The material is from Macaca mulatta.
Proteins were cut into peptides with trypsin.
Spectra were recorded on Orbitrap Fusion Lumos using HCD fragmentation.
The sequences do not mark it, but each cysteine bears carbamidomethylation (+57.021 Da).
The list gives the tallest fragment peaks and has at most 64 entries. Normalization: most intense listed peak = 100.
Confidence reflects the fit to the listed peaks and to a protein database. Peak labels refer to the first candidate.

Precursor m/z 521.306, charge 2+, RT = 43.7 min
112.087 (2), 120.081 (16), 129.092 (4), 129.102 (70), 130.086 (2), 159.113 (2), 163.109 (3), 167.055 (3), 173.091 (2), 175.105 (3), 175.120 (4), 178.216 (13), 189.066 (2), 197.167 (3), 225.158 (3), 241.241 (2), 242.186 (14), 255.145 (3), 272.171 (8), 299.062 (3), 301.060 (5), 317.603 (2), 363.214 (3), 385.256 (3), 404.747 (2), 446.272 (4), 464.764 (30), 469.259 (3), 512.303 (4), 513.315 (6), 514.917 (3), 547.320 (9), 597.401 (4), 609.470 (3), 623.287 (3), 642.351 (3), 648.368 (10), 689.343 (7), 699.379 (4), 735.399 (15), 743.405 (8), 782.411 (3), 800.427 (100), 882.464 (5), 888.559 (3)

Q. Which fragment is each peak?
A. 175.120 y1, 272.171 y2, 385.256 y3, 513.315 y4, 642.351 y5, 743.405 y6, 800.427 y7, 464.764 y8²⁺, 242.186 b2, 255.145 y2-NH3, 782.411 y7-H2O, 225.158 b2-NH3, 512.303 precursor-H2O²⁺, 112.087 R-NH3 immonium

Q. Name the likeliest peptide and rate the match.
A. LKGTEQLPR
Probability correct: 0.99
Lower-ranked matches: -

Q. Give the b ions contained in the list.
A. b2.

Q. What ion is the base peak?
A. m/z 800.427 is labelled y7, which refers to the last 7 residues (GTEQLPR), charge 1+.

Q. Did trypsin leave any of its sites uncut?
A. Yes: after K2 (1 in all).